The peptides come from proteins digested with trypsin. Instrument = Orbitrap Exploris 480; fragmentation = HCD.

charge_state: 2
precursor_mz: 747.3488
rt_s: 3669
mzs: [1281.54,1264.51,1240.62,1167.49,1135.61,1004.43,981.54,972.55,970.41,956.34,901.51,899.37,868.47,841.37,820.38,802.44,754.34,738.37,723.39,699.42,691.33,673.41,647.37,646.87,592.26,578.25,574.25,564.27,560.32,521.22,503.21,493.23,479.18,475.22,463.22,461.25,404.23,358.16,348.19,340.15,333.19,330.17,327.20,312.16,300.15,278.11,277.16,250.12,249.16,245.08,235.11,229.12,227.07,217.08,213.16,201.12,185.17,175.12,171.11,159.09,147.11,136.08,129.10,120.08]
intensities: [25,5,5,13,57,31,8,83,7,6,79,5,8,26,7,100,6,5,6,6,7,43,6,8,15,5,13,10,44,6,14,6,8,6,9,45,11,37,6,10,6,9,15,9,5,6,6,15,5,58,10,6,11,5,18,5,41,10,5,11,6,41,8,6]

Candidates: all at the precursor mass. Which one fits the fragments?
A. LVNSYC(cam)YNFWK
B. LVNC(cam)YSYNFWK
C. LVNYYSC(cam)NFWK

It is C, LVNYYSC(cam)NFWK. Looking at matched b and y ions, we get 6 for A, 6 for B and 9 for C.

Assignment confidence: near certain
Peaks accounted for: 120.08 = Imm-F; 129.10 = y(1)-H2O; 136.08 = Imm-Y; 147.11 = y(1); 159.09 = Imm-W; 185.17 = a(2); 213.16 = b(2); 327.20 = b(3); 333.19 = y(2); 754.34 = y(5); 841.37 = y(6); 1004.43 = y(7); 1167.49 = y(8); 1264.51 = y(9)-NH3; 1281.54 = y(9)